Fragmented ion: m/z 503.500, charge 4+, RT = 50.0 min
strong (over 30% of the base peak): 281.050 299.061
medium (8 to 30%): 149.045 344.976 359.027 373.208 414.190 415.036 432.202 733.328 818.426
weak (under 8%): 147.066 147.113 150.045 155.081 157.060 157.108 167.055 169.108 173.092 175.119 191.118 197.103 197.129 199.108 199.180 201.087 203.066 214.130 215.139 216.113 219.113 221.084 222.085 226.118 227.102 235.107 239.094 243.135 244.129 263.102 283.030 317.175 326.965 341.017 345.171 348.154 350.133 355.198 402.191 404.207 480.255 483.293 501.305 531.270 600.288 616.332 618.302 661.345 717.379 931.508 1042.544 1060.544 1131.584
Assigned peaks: 147.113 = y1 +K | 373.208 = y3 +PE | 501.305 = y4 +K | 616.332 = y5 +D | 717.379 = y6 +T | 818.426 = y7 +T | 931.508 = y8 +I | 1060.544 = y9 +E | 1131.584 = y10 +A | 214.130 = b2 +RG | 345.171 = b3 +M | 432.202 = b4 +S | 531.270 = b5 +V | 618.302 = b6 +S | 733.328 = b7 +D | 355.198 = y3-H2O | 483.293 = y4-H2O | 1042.544 = y9-H2O | 197.103 = b2-NH3 | 414.190 = b4-H2O | 600.288 = b6-H2O | 317.175 = a3 | 404.207 = a4 | 348.154 = internal-FAE | 350.133 = internal-SDF
Candidate: RGMSVSDFAEITTDKPEK
Est. probability: 99%
Molecular formula: C85H139N23O31S
Monoisotopic mass: 2009.9728 Da
Bond coverage: 15 of 17
From protein: Large ribosomal subunit protein uL2 (rplB, A0A0B6AN09)
Position in protein: 14-31
Order not fixed by the main ion series: R1-G2, P16-E17

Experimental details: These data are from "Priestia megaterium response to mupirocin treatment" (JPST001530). The sample originates from Priestia megaterium NBRC 15308 = ATCC 14581. Recorded for this sample: strain: NBRC 15308 (ATCC 14581). The peptides come from proteins digested with trypsin. MS used: Q Exactive.